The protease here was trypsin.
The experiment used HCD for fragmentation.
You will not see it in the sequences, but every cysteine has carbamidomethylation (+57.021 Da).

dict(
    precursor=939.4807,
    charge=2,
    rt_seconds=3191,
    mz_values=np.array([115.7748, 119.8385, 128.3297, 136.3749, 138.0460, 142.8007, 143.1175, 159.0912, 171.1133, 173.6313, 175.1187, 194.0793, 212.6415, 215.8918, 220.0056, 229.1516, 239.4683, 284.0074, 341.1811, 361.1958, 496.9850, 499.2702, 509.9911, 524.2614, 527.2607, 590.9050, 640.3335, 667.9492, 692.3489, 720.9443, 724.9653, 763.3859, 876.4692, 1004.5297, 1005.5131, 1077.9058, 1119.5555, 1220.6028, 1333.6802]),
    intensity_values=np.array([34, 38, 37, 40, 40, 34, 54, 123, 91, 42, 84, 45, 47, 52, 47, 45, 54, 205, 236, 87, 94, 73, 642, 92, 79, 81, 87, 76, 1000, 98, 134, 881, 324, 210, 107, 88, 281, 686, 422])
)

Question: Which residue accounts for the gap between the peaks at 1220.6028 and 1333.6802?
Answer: Gap: 113.0774 | Match: leucine or isoleucine (L/I) | Residue mass: 113.0841

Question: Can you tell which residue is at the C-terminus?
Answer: Arginine, i.e. R.

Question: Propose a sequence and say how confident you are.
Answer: AVTSWLTDQIAPAYWR
ID confidence: 0.99

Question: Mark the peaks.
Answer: 692.35 = y(5), 763.39 = y(6), 1220.60 = y(10), 1333.68 = y(11), 876.47 = y(7), 1119.56 = y(9), 341.18 = b(4)-H2O, 1004.53 = y(8), 159.09 = W immonium, 524.26 = y(3), 171.11 = b(2), 361.20 = y(2), 175.12 = y(1), 527.26 = b(5)-H2O, 143.12 = a(2)

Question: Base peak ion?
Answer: You are looking at y(5) at m/z 692.3489, which corresponds to the last 5 residues (PAYWR), charge 1+.